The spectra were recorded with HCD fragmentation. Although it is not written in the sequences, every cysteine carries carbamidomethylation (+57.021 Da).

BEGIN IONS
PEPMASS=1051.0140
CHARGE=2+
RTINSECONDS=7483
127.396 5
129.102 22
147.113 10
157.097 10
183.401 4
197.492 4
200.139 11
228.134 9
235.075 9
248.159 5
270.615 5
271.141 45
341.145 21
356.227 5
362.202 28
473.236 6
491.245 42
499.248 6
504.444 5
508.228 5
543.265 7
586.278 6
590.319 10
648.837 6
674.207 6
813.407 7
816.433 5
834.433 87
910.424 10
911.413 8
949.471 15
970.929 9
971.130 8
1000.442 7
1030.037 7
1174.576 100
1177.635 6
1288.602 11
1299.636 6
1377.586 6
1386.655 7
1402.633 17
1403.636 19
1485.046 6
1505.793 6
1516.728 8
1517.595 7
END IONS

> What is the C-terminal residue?
Lysine (K)

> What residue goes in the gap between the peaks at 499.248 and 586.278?
gap=87.030; residue=serine (S); residue mass=87.032

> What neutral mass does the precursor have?
Result 2100.013 Da; calc: (m/z − 1.00728) × 2.

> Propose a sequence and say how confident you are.
* GVNIDSLNNPQDPFVENTK | 0.99

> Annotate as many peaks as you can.
147.113 (y1), 248.159 (y2), 362.202 (y3), 491.245 (y4), 590.319 (y5), 834.433 (y7), 949.471 (y8), 1174.576 (y10), 1288.602 (y11), 1402.633 (y12), 157.097 (b2), 271.141 (b3), 499.248 (b5), 586.278 (b6), 813.407 (b8), 473.236 (y4-H2O), 816.433 (y7-H2O), 910.424 (b9-NH3), 129.102 (a2), 200.139 (NI-CO internal), 228.134 (NI internal), 341.145 (PQD internal), 1403.636 (y12 M+1)

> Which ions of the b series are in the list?
b2, b3, b5, b6 and b8.

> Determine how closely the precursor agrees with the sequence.
Expected m/z 1051.0135; deviation +0.5 ppm.

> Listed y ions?
y1, y2, y3, y4, y5, y7, y8, y10, y11 and y12.